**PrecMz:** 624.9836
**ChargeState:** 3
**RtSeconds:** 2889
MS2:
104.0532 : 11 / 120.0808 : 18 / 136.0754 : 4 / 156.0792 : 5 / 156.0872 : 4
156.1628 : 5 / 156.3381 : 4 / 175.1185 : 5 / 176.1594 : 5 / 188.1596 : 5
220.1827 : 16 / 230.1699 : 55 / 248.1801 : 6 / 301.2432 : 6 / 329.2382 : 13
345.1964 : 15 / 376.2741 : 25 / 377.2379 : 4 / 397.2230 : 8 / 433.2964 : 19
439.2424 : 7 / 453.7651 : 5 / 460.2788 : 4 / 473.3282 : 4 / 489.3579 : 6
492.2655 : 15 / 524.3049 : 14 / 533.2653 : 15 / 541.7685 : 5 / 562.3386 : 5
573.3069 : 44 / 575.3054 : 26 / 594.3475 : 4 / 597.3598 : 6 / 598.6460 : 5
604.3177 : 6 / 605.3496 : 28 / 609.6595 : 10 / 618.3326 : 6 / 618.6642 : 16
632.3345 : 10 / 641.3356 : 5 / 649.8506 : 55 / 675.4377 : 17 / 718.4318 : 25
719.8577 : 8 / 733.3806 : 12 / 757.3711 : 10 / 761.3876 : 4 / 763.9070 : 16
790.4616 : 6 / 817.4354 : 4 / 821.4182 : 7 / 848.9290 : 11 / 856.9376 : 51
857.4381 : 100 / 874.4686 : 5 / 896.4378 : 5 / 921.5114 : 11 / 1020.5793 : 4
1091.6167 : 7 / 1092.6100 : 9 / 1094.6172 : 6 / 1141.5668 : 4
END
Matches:
#1 (tmt)-FDIIM(ox)SGMTVTQER (0.50)
#2 (tmt)-FDIIMSGM(ox)TVTQER (0.45)
Organism: Oceanidesulfovibrio marinus | Precursor neutral mass: 1871.929 Da
Interpreted peaks (best match):
104.0532,imm. M
120.0808,imm. F
175.1185,y1
230.1699,intact tag
377.2379,b1
492.2655,b2
533.2653,y4
605.3496,b3
632.3345,y5
718.4318,b4
733.3806,y6

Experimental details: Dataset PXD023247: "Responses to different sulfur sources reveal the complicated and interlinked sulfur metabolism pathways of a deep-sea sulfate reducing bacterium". Organism(s): Oceanidesulfovibrio marinus. A sulfate-reducing bacterium isolated from deep-sea cold seep sediment was grown in sulfate-reducing medium with different added sulfur sources (sulfate, thiosulfate, sulfite, sulfide) or incubated in situ at a cold seep versus the laboratory, and its proteome was compared by TMT-labelled quantitative proteomics. The runs are high-pH reverse-phase fractions of a pooled TMT-labelled peptide mixture. The sample: run type: fraction series; strain: CS1; material: cells. Digestion: trypsin. Fragmentation was carried out by HCD, with Q Exactive Plus as the instrument.